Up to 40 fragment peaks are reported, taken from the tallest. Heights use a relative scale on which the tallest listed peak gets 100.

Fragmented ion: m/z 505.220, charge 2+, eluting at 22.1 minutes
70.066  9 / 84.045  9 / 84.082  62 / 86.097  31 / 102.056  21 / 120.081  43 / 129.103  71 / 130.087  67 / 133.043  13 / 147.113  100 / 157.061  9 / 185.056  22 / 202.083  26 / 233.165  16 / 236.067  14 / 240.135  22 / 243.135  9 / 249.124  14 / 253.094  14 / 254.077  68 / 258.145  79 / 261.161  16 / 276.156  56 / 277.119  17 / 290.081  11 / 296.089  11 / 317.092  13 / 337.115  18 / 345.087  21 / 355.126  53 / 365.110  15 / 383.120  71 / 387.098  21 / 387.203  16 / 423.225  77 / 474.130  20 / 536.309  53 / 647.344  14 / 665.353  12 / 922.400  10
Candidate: SN(-nh3)C(cam)ELFEK
Probability: 75%
Could also be: -
Neutral mass: 1008.425 Da
Fragment matches:
- 84.05: immonium E-H2O
- 84.08: immonium K-NH3
- 86.10: immonium L/I
- 102.06: immonium E
- 120.08: immonium F
- 129.10: y1-H2O
- 130.09: y1-NH3
- 133.04: immonium C(cam)
- 147.11: y1
- 157.06: a2
- 185.06: b2
- 233.17: LF-CO internal
- 243.14: EL internal
- 249.12: FE-CO internal
- 258.15: y2-H2O
- 261.16: LF internal
- 276.16: y2
- 277.12: FE internal
- 290.08: C(cam)E internal
- 317.09: a3
- 345.09: b3
- 387.10: N(-nh3)C(cam)E internal
- 423.23: y3
- 474.13: b4
- 536.31: y4
- 647.34: y5-H2O
- 665.35: y5
- 922.40: y7

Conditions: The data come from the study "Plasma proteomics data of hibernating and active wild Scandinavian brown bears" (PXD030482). The origin of the sample is Ursus arctos arctos. EDTA plasma denatured with deoxycholate, reduced, alkylated, 50K MWCO filtration, permeate trypsin digested, StageTip desalted; nanoLC (C18, 60 min gradient) Q Exactive HF, data-dependent top-20 HCD, positive mode. Conditions of this sample: material: blood plasma (EDTA); extract: 50K MWCO filter permeate. The proteins had been digested by trypsin. MS/MS on Q Exactive HF, fragmentation by HCD.